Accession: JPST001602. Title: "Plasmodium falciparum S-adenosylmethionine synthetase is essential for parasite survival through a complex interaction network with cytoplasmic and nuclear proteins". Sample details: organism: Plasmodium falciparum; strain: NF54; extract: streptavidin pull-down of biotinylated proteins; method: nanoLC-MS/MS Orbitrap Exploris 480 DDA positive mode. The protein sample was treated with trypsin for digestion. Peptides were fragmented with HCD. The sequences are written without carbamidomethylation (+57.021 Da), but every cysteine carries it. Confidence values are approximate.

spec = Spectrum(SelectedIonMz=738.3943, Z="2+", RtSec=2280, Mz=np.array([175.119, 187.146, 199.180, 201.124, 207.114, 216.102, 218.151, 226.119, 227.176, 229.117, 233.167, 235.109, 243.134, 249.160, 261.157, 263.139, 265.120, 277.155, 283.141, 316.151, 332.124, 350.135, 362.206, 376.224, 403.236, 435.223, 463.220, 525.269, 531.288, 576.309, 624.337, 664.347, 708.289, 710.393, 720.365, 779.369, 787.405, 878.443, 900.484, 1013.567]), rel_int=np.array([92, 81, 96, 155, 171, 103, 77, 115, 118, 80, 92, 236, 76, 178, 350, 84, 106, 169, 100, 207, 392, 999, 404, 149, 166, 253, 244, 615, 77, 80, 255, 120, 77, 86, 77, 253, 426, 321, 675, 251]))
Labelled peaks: 261.16 y2, 362.21 y3, 525.27 y4, 624.34 y5, 787.41 y6, 900.48 y7, 1013.57 y8, 235.11 b2, 350.14 b3, 463.22 b4, 576.31 b5, 332.12 b3-H2O, 207.11 a2, 435.22 a4, 199.18 internal LI-CO, 201.12 internal DL-CO, 227.18 internal LI, 229.12 internal DL, 249.16 internal LY-CO, 263.14 internal YV, 265.12 internal YT, 277.16 internal LY, 316.15 internal SDL, 376.22 internal LYV
Suggested sequence: FSDLILYVYTNK
How sure: 0.99
Precursor error: +2.2 ppm
Matched intensity: 78%